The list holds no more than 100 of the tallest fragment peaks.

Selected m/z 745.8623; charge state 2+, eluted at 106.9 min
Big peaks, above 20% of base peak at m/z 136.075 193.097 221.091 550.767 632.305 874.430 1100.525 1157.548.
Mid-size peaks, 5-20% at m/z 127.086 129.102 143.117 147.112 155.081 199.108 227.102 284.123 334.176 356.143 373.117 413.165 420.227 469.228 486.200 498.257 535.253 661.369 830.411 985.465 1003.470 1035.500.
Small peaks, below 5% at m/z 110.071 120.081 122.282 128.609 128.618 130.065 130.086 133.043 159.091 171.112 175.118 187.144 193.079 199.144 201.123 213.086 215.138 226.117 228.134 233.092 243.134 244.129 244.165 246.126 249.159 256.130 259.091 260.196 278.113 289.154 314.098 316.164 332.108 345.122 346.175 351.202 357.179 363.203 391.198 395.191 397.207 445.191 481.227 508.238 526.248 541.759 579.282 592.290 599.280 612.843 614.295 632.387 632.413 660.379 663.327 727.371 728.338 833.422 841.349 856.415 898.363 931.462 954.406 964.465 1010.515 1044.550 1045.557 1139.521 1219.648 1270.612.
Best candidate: GYLGPEQ(+0.98)LPDC(+57.02)LK
Est. probability: 99%
Modified residues: deamidation on Q7 and carbamidomethylation on C11
Elemental formula: C66H103N15O22S
Share of listed intensity explained: 80%
Bonds covered: 10 of 12
Taxon: Mus musculus
Observed mass: 1489.710 Da
Residues the ladder does not order: G1-Y2, Q7-L8
Explained peaks:
127.086  GP-CO internal
129.102  y1-H2O
130.086  y1-NH3
133.043  immonium C(cam)
136.075  immonium Y
143.117  LG-CO internal
147.112  y1
155.081  GP internal
171.112  LG internal
193.097  a2
199.108  PE-CO internal
213.086  PD internal
215.138  Q(+0.98)L-CO internal
221.091  b2
227.102  PE internal
243.134  Q(+0.98)L internal
259.091  EQ(+0.98) internal
260.196  y2
284.123  GPE internal
316.164  b3-H2O
334.176  b3
356.143  PEQ(+0.98) internal
363.203  a4
373.117  PDC(+57.02) internal
391.198  b4
397.207  LGPE internal
413.165  GPEQ(+0.98) internal
420.227  y3
469.228  PEQ(+0.98)L internal
486.200  LPDC(+57.02) internal
535.253  y4
541.759  y9-H2O^2
550.767  y9^2
579.282  y10^2
599.280  b6-H2O
614.295  y5-H2O
632.305  y5
856.415  y7-H2O
874.430  y7
985.465  y8-H2O
1003.470  y8
1100.525  y9
1157.548  y10

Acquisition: Organism of origin: Mus musculus. Conditions of this sample: genotype: wild type. Protease: trypsin. Mass spectrometer: Q Exactive Plus. Fragmentation method: HCD.